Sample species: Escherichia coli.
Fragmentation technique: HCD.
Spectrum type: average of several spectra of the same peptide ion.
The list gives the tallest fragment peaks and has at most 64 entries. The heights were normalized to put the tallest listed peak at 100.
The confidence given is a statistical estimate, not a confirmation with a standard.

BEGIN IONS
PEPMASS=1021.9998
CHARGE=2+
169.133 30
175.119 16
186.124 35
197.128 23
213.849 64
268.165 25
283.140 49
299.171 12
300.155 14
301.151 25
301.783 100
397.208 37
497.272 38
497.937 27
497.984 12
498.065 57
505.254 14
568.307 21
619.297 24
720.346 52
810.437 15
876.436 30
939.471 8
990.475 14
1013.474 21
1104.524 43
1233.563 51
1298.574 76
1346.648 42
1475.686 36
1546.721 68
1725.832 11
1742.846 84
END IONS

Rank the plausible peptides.
DGKPVAELENNGVTNGAAMR
Chance of being right: 99%

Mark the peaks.
internal PV-CO 169.13 | y1 175.12 | internal GK 186.12 | internal PV 197.13 | internal PVA 268.17 | b3-H2O 283.14 | internal VAE 300.16 | b3 301.15 | internal PVAE 397.21 | b5 497.27 | y5 505.25 | b6 568.31 | y6 619.30 | y7 720.35 | b8 810.44 | y9 876.44 | b9 939.47 | y10 990.48 | y11 1104.52 | y12 1233.56 | y13 1346.65 | y14 1475.69 | y15 1546.72 | y17-NH3 1725.83 | y17 1742.85

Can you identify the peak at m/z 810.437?
The m/z 810.437 peak is b8, meaning the first 8 residues (DGKPVAEL), charge 1+.

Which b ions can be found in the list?
b3, b5, b6, b8 and b9.

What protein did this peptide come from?
Uncharacterized protein YegU (yegU, P76418), residues 117 to 136.